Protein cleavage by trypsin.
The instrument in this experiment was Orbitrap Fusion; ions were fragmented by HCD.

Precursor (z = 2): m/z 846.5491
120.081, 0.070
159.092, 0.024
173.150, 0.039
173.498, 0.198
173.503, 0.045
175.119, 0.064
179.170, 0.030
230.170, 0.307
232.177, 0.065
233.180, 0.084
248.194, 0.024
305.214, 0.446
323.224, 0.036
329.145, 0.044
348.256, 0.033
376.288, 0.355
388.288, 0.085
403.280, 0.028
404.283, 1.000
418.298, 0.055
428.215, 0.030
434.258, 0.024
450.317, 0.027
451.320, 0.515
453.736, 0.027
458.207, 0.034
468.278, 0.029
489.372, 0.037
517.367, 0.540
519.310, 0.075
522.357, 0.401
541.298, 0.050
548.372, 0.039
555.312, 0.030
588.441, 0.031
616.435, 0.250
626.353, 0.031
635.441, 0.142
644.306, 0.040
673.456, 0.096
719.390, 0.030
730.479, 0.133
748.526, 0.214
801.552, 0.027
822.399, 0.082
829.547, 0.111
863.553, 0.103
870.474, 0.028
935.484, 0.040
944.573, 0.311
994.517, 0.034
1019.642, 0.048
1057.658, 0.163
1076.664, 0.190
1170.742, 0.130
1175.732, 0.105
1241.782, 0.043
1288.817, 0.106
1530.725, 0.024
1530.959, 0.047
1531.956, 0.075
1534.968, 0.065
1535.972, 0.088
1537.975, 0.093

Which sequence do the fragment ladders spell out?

Given a precursor m/z of 846.5491 and a charge of 2+, the neutral mass equals 1691.084 Da.

We read the y series from the C-terminus, starting from water plus a proton (19.018):
y1 451.320: +432.302 = K(+304.21)
y2 522.357: +71.037 = A
y3 635.441: +113.084 = L/I
y4 748.526: +113.085 = L/I
y5 863.553: +115.027 = D
y(n) 1019.642: +156.089 = possibly R, or G + V (order not shown)
y(n) 1076.664: +57.022 = G
y(n) 1175.732: +99.068 = V
y(n) 1288.817: +113.085 = L/I
Delta mass, final y ion to intact peptide (MH+): 403.27 = V with the terminal +304.21

The b ions, taken from the N-terminus, build up from a proton (1.007):
b1 404.283: +403.276 = V with the terminal +304.21
b2 517.367: +113.084 = L/I
b3 616.435: +99.068 = V
b4 673.456: +57.021 = G
b5 730.479: +57.023 = G
b6 829.547: +99.068 = V
b7 944.573: +115.026 = D
b8 1057.658: +113.085 = L/I
b9 1170.742: +113.084 = L/I
b10 1241.782: +71.040 = A
Delta (MH+ - H2O - last b): 432.30 = K(+304.21)

We match the spectrum to (+304.21)-VIVGGVDLLAK(+304.21), calculated mass 1691.084 Da. The masses do not tell L from I, so that choice is not read from the ladders.

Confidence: near certain, 99%
Labelled peaks: tag ion (305.21), int. GGVD (329.15), a1 (376.29), b1 (404.28), y1 (451.32), a2 (489.37), b2 (517.37), y2 (522.36), a3 (588.44), b3 (616.44), y3 (635.44), b4 (673.46), b5 (730.48), y4 (748.53), a6 (801.55), b6 (829.55), y5 (863.55), b7 (944.57), y7 (1019.64), b8 (1057.66), y8 (1076.66), b9 (1170.74), y9 (1175.73), b10 (1241.78), y10 (1288.82)